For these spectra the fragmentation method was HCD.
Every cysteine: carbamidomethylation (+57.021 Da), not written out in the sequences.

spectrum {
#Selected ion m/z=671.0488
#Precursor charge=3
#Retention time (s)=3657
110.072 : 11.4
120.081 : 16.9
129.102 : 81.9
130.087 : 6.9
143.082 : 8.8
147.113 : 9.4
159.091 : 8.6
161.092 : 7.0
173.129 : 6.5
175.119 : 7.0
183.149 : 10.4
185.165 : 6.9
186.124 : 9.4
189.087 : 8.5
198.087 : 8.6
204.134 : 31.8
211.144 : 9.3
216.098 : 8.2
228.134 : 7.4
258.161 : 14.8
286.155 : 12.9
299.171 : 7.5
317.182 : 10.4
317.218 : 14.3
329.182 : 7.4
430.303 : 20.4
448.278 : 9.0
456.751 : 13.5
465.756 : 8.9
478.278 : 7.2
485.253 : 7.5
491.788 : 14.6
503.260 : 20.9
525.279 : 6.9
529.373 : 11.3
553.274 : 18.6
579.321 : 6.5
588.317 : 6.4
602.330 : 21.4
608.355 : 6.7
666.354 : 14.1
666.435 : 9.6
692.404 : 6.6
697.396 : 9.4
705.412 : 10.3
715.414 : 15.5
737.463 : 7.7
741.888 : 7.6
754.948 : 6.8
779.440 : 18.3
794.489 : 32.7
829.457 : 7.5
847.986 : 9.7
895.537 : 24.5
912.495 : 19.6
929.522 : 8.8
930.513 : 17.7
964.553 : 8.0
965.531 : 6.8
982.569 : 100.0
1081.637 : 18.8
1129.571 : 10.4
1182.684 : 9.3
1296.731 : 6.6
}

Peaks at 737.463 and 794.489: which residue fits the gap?
The spacing of 57.026 matches glycine (G), whose residue mass is 57.021.

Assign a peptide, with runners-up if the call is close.
STKWVLNTVSTGAHVLLGK [almost certain]

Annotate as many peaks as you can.
y1 +K	147.113
y2 +G	204.134
y3 +L	317.218
y4 +L	430.303
y5 +V	529.373
y6 +H	666.435
y7 +A	737.463
y8 +G	794.489
y9 +T	895.537
y10 +S	982.569
y10^2	491.788
y11 +V	1081.637
y12 +T	1182.684
y13 +N	1296.731
y14^2 +L	705.412
y15^2 +V	754.948
y16^2 +W	847.986
y17^3 +K	608.355
b2 +ST	189.087
b3 +K	317.182
b4 +W	503.260
b5 +V	602.330
b6 +L	715.414
b7 +N	829.457
b8 +T	930.513
b8^2	465.756
b14^2	741.888
y1-18	129.102
y1-17	130.087
y2-18	186.124
y10-18	964.553
b3-18	299.171
b4-18	485.253
b8-18	912.495
b8-18^2	456.751
a2	161.092
int(NT-18)	198.087
int(NT)	216.098
int(LN)	228.134
int(WV-28)	258.161
int(WV)	286.155
int(LNT)	329.182
immonium H	110.072